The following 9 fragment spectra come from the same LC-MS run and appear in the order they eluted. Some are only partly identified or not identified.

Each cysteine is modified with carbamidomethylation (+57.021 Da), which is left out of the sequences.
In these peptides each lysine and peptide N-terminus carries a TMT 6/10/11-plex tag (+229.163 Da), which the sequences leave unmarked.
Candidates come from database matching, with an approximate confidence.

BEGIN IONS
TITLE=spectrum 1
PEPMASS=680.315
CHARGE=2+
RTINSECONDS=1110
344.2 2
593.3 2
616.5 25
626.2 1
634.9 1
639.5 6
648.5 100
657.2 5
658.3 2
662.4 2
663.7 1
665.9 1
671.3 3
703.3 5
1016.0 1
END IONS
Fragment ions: y5 (657.2) | b1 (344.2) | b4 (703.3) | y5-H2O (639.5) | precursor-H2O^2+ (671.3) | y5 M+1 (658.3)
Candidates:
1. NPM[Oxidation]DFSTM[Oxidation]R [strong, 90%]
Bonds covered: 2 of 8
Taxon: Homo sapiens

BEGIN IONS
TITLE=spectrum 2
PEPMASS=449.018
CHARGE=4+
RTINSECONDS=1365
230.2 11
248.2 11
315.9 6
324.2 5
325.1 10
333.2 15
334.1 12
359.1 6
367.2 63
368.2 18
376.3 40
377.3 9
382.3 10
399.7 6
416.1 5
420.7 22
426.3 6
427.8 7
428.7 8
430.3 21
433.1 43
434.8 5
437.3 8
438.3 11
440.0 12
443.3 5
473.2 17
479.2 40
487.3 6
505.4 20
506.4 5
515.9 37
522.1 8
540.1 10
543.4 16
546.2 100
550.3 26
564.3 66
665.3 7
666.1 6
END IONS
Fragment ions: y1 (376.3) | y2 or b2 (505.4)
Candidates:
1. M[Oxidation]QLLEIITTEK [moderate, 65%]
2. another sequence or form [very weak, 35%]

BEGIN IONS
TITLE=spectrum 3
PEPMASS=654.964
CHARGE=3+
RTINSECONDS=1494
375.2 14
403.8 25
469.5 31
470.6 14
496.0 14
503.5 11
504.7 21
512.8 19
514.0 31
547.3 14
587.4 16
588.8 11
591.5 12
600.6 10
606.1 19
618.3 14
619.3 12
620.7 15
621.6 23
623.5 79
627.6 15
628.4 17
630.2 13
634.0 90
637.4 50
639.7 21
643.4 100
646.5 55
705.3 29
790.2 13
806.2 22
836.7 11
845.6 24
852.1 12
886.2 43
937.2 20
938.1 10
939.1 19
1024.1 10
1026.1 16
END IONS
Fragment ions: y3 (375.2) | y5 (618.3) | y6 (705.3) | y7 (852.1) | y8 (939.1) | y9 (1026.1) | y9^2+ (514.0) | b5 (806.2) | b6 (937.2) | b7^2+ (512.8) | b13^2+ (845.6) | b8-H2O^2+ (547.3) | b9-H2O^2+ (620.7) | b6 M+1 (938.1)
Candidates:
1. SINDM[Oxidation]MSSM[Oxidation]SDQTVR [moderate, 70%]
2. SINDMM[Oxidation]SSM[Oxidation]SDQTVR [very weak, 25%]
These differ only in where the modification sits.
Taxon: Homo sapiens

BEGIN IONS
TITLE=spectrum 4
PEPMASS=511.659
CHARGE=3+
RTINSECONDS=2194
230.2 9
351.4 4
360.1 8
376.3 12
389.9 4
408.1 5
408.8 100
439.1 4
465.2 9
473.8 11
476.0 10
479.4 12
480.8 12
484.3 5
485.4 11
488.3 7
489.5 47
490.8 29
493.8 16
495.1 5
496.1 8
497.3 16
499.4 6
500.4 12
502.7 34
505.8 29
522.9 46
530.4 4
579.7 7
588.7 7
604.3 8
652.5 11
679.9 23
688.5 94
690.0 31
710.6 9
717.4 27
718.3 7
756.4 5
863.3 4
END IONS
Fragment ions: y1 (376.3) | y2 (489.5) | y3 (604.3) | y4 (717.4) | y6^2+ (473.8) | b2^2+ (351.4) | b3^2+ (408.8) | b5^2+ (522.9) | b6^2+ (579.7) | precursor-H2O^3+ (505.8) | y4 M+1 (718.3)
Candidates:
1. KNDIDLK [very strong, 99%]
Bonds covered: 6 of 6
Taxon: Homo sapiens

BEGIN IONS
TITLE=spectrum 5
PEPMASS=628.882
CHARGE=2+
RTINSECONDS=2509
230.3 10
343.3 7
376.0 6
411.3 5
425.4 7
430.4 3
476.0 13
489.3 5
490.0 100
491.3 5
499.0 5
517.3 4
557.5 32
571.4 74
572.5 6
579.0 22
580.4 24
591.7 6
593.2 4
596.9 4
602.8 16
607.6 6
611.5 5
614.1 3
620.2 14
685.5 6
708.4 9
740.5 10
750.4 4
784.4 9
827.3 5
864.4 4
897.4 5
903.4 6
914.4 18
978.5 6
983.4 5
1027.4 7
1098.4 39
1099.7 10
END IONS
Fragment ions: y7 (740.5) | y8 (827.3) | y9 (914.4) | b1 (343.3) | b2 (430.4) | b3 (517.3) | b5 (685.5) | b6 (784.4) | a3 (489.3) | precursor-H2O^2+ (620.2)
Candidates:
1. LSSPAVINAR [strong, 90%]
Bonds covered: 5 of 9
Taxon: Homo sapiens

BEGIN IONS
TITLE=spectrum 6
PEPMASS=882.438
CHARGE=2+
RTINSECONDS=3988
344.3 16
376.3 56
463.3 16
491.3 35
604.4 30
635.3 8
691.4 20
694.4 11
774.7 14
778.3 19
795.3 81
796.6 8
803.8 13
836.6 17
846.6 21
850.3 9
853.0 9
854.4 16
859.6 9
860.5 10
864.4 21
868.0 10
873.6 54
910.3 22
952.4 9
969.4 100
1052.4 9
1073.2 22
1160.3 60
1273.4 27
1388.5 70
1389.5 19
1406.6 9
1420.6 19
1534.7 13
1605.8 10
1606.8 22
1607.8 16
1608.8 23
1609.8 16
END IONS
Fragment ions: y1 (376.3) | y4 (635.3) | y5 (795.3) | y6 (910.3) | y7 (1073.2) | y8 (1160.3) | y10 (1420.6) | b1 (344.3) | b3 (604.4) | b4 (691.4) | b5 (854.4) | b6 (969.4) | b10 (1388.5) | y5-NH3 (778.3) | b6-NH3 (952.4) | a2 (463.3) | y2 or b2 (491.3) | y9 or b9 (1273.4) | precursor-H2O^2+ (873.6) | b10 M+1 (1389.5)
Candidates:
1. NFLSYDCGSDK [very strong, 99%]
Bonds covered: 7 of 10
Taxon: Homo sapiens

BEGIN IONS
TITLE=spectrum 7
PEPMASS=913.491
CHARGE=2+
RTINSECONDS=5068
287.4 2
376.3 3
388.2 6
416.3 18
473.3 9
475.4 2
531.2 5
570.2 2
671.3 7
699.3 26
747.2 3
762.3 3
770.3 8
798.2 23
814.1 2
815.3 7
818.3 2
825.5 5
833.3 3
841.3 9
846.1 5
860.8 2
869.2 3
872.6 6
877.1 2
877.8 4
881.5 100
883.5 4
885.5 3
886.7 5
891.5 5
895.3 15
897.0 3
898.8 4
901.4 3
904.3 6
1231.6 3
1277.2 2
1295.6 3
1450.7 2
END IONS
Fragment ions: y1 (376.3) | y2 (475.4) | y5 (762.3) | y6 (833.3) | y10 (1295.6) | b1 (416.3) | b2 (531.2) | b4 (747.2) | b11 (1450.7) | a1 (388.2) | a5 (818.3) | precursor-H2O^2+ (904.3)
Candidates:
1. WDSEVM[Oxidation]ASTVVK [very strong, 99%]
Bonds covered: 7 of 11
Taxon: Homo sapiens

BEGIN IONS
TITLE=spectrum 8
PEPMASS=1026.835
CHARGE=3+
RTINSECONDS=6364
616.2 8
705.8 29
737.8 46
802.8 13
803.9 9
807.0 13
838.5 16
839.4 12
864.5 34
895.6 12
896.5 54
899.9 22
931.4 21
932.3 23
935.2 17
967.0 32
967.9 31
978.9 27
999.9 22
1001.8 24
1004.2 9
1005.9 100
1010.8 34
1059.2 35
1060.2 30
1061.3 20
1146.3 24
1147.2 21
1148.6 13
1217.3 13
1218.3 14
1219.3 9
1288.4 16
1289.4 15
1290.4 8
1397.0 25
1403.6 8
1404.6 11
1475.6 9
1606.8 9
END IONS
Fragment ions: y5 (616.2) | y9 (1059.2) | y10 (1146.3) | y11 (1217.3) | y12 (1288.4) | y13 (1403.6) | y14^2+ (737.8) | b12^2+ (838.5) | b13^2+ (895.6) | b14^2+ (931.4) | b15^2+ (967.0) | b16^2+ (1010.8) | b11^2+ or y15-NH3^2+ (802.8) | b16-NH3^2+ or b16-H2O^2+ (1001.8) | y9 M+1 (1060.2) | y10 M+1 (1147.2) | y12 M+1 (1289.4)
Candidates:
1. MKPPAACAGDM[Oxidation]ADAASPCSVVNDLR [weak, 45%]
2. M[Oxidation]KPPAACAGDMADAASPCSVVNDLR [weak, 45%]
These differ only in where the modification sits.
Taxon: Homo sapiens

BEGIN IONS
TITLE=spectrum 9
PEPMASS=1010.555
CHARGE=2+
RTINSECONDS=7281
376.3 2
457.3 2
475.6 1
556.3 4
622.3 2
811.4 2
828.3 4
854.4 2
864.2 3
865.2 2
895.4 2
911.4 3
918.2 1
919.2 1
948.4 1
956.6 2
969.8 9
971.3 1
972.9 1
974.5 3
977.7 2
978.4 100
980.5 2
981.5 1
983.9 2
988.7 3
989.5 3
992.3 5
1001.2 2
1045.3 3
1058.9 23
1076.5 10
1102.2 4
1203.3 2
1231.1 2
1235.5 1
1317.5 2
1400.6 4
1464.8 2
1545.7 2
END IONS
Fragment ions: y1 (376.3) | y3 (622.3) | y5 (948.4) | y10 (1464.8) | b3 (556.3)
Candidates:
1. NLVM[Oxidation]NTGPYYFVK [strong, 90%]
Bonds covered: 4 of 12
Taxon: Homo sapiens

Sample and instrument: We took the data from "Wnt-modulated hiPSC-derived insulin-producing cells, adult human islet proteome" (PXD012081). Derived from Homo sapiens. Sample conditions: run type: fraction series; material: hiPSC-derived pancreatic endocrine cells and adult pancreatic islets (mixed in TMT pool); extract: basic pH reversed-phase peptide fraction. Enzyme: trypsin. Tandem mass spectra were obtained on Orbitrap Fusion by means of CID fragmentation. Fragment tolerance: 0.5 m/z.